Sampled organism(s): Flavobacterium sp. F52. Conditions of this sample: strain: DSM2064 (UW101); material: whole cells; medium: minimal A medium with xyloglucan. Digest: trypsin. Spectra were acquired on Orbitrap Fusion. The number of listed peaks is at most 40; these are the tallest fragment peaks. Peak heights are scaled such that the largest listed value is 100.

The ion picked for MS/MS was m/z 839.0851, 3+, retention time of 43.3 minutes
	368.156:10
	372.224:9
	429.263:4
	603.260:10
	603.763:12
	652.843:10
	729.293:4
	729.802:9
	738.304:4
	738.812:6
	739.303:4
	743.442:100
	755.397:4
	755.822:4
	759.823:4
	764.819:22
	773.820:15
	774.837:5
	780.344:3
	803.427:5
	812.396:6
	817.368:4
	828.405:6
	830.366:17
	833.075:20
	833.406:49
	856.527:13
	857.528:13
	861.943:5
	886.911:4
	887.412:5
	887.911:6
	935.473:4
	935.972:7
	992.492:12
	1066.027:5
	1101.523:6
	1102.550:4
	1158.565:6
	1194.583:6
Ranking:
1. QANAFNFVDGFPEKFETLVGER (fairly high)
Modifications: none
Formula: C115H167N29O35
Calculated mass: 2514.2179 Da
Share of listed intensity explained: 31%
Backbone bonds with an ion: 8 of 21
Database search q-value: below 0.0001
Measured neutral mass: 2514.233 Da
Stretches of unproven order: Q1-A2, N3-A4, D9-F11, P12-F15, E16-R22
Matched peaks: 368.156 b4-17, 652.843 y11^2, 803.427 y7, 812.396 y14^2, 833.075 precursor-18^3, 833.406 precursor-17^3, 861.943 y15^2, 935.473 y16^2, 935.972 y16^2 iso1, 992.492 y17^2, 1066.027 y18^2, 1158.565 y20^2